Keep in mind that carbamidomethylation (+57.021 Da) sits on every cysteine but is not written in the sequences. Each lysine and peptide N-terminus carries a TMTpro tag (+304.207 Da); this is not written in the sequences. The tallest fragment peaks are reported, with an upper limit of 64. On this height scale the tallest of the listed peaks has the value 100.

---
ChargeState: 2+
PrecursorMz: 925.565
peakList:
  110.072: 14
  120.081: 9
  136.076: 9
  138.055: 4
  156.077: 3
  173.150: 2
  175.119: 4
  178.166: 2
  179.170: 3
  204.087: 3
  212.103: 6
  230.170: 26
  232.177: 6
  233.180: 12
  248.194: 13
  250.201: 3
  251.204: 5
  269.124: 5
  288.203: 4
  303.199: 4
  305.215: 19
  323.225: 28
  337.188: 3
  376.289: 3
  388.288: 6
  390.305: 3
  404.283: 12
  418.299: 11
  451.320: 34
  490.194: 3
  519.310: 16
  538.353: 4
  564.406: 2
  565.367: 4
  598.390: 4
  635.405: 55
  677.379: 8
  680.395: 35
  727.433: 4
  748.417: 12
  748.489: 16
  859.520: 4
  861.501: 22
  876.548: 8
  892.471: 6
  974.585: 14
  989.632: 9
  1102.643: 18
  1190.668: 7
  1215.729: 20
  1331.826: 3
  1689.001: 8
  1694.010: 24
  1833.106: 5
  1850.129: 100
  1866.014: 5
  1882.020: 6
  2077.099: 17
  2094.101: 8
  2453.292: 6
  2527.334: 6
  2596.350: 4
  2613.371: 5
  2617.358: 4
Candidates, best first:
#1 VN(+0.98)GTAIIQLPSK, very high
Modified residues: deamidation on N2 | Share of listed intensity explained: 52% | Backbone bonds with an ion: 10 of 11 | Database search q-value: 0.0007 | Protein: Large ribosomal subunit protein uL2 (MRPL2, A0A9F2QTX2)
Peak assignments:
305.22,tag ion
376.29,a1+
404.28,b1+
451.32,y1+
519.31,b2+
538.35,y2+
635.41,y3+
677.38,b4+
748.42,b5+
748.49,y4+
859.52,y5-NH3+
861.50,b6+
876.55,y5+
974.59,b7+
989.63,y6+
1102.64,b8+
1215.73,b9+
1331.83,y10+
1850.13,precursor+

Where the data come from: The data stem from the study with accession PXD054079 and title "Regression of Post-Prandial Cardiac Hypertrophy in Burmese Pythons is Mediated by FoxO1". Sample organism: Python bivittatus. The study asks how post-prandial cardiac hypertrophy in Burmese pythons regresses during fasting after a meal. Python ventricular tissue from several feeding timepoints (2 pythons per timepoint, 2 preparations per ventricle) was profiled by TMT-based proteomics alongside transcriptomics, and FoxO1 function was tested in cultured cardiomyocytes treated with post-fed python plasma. Sample conditions: material: heart ventricle tissue; mixed: pooled feeding timepoints (TMT multiplex). For digestion, trypsin was used. The measurements were made on Q Exactive HF-X. Fragments with a clear isotope pattern were recalculated as singly charged ions.